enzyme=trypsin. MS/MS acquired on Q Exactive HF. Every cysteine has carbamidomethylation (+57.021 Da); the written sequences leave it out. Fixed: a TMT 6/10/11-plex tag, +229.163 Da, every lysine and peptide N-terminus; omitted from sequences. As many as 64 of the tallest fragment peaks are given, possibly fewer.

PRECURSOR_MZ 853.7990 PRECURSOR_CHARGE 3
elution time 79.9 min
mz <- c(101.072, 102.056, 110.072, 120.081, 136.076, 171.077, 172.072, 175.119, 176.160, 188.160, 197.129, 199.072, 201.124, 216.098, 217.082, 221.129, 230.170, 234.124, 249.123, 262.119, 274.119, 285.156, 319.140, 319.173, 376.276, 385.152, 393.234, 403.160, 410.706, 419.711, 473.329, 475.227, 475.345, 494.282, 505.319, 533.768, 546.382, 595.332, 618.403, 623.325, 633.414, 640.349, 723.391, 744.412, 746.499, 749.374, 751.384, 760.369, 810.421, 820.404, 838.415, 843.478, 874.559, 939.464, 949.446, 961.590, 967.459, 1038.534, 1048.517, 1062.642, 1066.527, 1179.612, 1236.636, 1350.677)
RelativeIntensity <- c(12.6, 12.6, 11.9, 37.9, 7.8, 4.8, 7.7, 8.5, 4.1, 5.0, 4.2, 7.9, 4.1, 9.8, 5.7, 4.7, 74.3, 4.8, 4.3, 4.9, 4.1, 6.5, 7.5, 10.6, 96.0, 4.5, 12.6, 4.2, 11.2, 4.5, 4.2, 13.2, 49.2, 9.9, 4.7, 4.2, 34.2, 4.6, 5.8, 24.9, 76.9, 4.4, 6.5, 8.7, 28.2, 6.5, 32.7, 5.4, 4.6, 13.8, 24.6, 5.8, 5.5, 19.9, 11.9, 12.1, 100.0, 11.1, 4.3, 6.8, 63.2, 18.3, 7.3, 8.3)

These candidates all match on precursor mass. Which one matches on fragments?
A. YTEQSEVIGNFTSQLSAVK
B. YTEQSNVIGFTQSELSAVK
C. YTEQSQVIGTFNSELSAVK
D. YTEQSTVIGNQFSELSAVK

A, which is YTEQSEVIGNFTSQLSAVK. The counts of b and y ions that match are 18 for A, 10 for B, 10 for C and 12 for D.

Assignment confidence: confident
Peaks accounted for:
| m/z | ion |
|---|---|
| 101.072 | Imm-Q |
| 102.056 | Imm-E |
| 120.081 | Imm-F |
| 136.076 | Imm-Y |
| 172.072 | internal GN |
| 199.072 | internal SE-H2O |
| 201.124 | internal LS |
| 216.098 | internal QS |
| 217.082 | internal SE |
| 221.129 | internal FT-CO |
| 230.170 | intact tag |
| 234.124 | internal NF-CO |
| 249.123 | internal FT |
| 262.119 | internal NF |
| 285.156 | internal IGN |
| 319.140 | internal GNF |
| 376.276 | y1+ |
| 393.234 | b1+ |
| 475.345 | y2+ |
| 494.282 | b2+ |
| 546.382 | y3+ |
| 595.332 | a3+ |
| 623.325 | b3+ |
| 633.414 | y4+ |
| 723.391 | a4+ |
| 746.499 | y5+ |
| 751.384 | b4+ |
| 810.421 | a5+ |
| 820.404 | b5-H2O+ |
| 838.415 | b5+ |
| 874.559 | y6+ |
| 939.464 | a6+ |
| 949.446 | b6-H2O+ |
| 961.590 | y7+ |
| 967.459 | b6+ |
| 1038.534 | a7+ |
| 1048.517 | b7-H2O+ |
| 1062.642 | y8+ |
| 1066.527 | b7+ |
| 1179.612 | b8+ |
| 1236.636 | b9+ |
| 1350.677 | b10+ |